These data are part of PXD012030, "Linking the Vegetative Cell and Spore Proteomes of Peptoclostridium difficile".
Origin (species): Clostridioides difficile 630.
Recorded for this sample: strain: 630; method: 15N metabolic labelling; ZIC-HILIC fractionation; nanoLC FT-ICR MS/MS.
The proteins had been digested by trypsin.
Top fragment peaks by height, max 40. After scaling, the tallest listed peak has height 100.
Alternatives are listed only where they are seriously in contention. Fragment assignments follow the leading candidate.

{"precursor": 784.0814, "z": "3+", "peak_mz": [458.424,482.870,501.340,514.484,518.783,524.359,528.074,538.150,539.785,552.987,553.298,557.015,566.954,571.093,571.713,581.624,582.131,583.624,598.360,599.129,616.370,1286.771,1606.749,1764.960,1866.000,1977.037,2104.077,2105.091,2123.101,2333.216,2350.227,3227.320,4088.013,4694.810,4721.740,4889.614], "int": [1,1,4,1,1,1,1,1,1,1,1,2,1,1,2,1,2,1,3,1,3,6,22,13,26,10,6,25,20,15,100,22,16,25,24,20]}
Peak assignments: 501.340 [y4] | 616.370 [y5 +D] | 1286.771 [y11] | 1764.960 [y15] | 1866.000 [y16 +T] | 2123.101 [y18 +EQ] | 1606.749 [b14] | 598.360 [y5-H2O] | 1977.037 [y17-NH3] | 2105.091 [y18-H2O] | 2350.227 [p]
Putative peptide: INEQTSFEDAKETIKDQLLK
Conf.: 90%
Elemental formula: C102H168N26O37; Theoretical neutral mass: 2349.2064 Da; Mass error: +6.8 ppm; Bonds covered: 7 of 19; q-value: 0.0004; Residues whose order the peaks leave open: I1-N2, E3-Q4, S6-D9, A10-I14, Q17-K20